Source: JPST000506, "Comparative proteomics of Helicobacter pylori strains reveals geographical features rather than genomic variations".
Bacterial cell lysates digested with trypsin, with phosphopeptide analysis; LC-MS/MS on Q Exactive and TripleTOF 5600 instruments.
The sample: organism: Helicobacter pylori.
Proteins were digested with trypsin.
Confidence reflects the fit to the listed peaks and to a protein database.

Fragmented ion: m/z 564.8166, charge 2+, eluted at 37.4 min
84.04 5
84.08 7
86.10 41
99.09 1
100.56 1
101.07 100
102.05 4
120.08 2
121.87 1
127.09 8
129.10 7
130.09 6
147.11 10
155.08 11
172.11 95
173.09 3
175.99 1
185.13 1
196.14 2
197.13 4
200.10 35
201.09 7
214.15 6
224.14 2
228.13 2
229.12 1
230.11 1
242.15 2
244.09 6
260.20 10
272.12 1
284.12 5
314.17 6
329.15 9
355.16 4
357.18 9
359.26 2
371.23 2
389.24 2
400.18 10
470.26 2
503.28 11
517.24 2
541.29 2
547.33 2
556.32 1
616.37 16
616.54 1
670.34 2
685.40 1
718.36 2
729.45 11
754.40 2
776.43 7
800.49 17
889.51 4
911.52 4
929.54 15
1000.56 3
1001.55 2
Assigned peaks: 147.11 is y1 | 260.20 is y2 | 389.24 is y3 | 503.28 is y4 | 616.37 is y5 | 729.45 is y6 | 800.49 is y7 | 929.54 is y8 | 1000.56 is y9 | 200.10 is b2 | 329.15 is b3 | 400.18 is b4 | 129.10 is y1-H2O | 130.09 is y1-NH3 | 371.23 is y3-H2O | 911.52 is y8-H2O | 101.07 is a1 | 172.11 is a2 | 173.09 is internal AE-CO | 185.13 is internal AI | 201.09 is internal AE | 228.13 is internal IN | 244.09 is internal NE | 272.12 is internal AEA | 314.17 is internal EAI | 357.18 is internal INE | 470.26 is internal IINE | 84.04 is immonium E-H2O | 84.08 is immonium K-NH3 | 86.10 is immonium L/I | 102.05 is immonium E
Putative peptide: [Carbamidomethyl]-AAEAIINELK
Reliability: 0.85
Runners-up: other [0.15]
Calculated mass: 1127.6186 Da | Precursor mass error: +0.0 ppm | Explained intensity: 84% | Backbone bonds with an ion: 9 of 9 | Protein's organism: Helicobacter pylori | Measured neutral mass: 1127.619 Da | Order not fixed by the main ion series: none